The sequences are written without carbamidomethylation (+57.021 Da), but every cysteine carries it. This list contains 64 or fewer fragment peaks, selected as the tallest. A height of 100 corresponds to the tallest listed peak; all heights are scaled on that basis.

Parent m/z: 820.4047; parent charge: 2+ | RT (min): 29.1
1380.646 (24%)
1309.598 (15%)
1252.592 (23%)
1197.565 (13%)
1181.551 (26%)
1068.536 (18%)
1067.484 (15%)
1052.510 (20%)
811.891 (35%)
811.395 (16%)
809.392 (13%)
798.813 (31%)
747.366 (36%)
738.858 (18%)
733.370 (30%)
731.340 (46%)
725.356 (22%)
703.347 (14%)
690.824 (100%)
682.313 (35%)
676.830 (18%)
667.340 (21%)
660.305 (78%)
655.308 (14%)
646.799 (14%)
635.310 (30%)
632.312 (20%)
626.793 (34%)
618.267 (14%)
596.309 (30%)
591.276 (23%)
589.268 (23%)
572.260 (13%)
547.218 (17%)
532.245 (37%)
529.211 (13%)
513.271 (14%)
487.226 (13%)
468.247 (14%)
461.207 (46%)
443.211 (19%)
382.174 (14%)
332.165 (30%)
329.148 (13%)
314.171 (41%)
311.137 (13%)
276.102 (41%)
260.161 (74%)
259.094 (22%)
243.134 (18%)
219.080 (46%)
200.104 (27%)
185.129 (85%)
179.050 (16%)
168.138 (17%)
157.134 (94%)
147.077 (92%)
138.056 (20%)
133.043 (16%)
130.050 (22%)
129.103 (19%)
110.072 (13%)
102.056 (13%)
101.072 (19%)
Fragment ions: b_12++ 690.82 | a_2+ 157.13 | y_1+ 147.08 | b_2+ 185.13 | y_2+ 260.16 | b_3+ 314.17 | b_13++ 747.37 | b_12-NH3++ 682.31 | precursor-NH3++ 811.89 | b_11++ 626.79 | internal AQ 200.10 | b_10+ 1181.55 | b_12+ 1380.65 | b_11+ 1252.59 | b_10++ 591.28 | y_6+ 725.36 | y_1-NH3+ 130.05 | internal EE 259.09 | b_9+ 1052.51 | Q immonium 101.07 | b_4+ 443.21 | y_9+ 1068.54 | y_2-NH3+ 243.13 | b_13-NH3++ 738.86 | precursor-H2O++ 811.40 | y_11-NH3+ 1309.60 | y_11-NH3++ 655.31 | internal EAQ-H2O 311.14 | internal EAQ 329.15 | y_10+ 1197.57 | E immonium 102.06 | H immonium 110.07 | b_5+ 572.26
Proposed sequence: ALEEETKNHEAQIQ (confidence 0.99)
Formula: C68H110N20O27
Error: +6.0 ppm
Explained intensity: 58%
Bond coverage: 10 of 13
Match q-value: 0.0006
Protein: Myosin-10 (MYH10, P35580)
Location: 1182-1195
Measured neutral mass: 1638.795 Da
Order not shown by the fragments: A1-L2, T6-N8

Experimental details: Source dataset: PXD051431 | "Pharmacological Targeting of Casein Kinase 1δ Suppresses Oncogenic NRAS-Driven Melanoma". The sample derives from Homo sapiens. The study asks how oncogenic NRAS Q61 mutants are stabilised in melanoma and identifies CK1δ and the deubiquitinase USP46 as regulators. Tandem affinity purification coupled to mass spectrometry was used to find interactors of FLAG-S-tagged NRAS Q61R and USP46, compared with an empty vector control, in melanoma cells. The sample: strain: SK-MEL-103; material: cells; treatment: bait: FLAG-S-NRAS Q61R; extract: tandem affinity purification (anti-FLAG then S-protein). Enzymatic digestion was performed using trypsin. The measurements used Q Exactive as the mass spectrometer and HCD for fragmentation.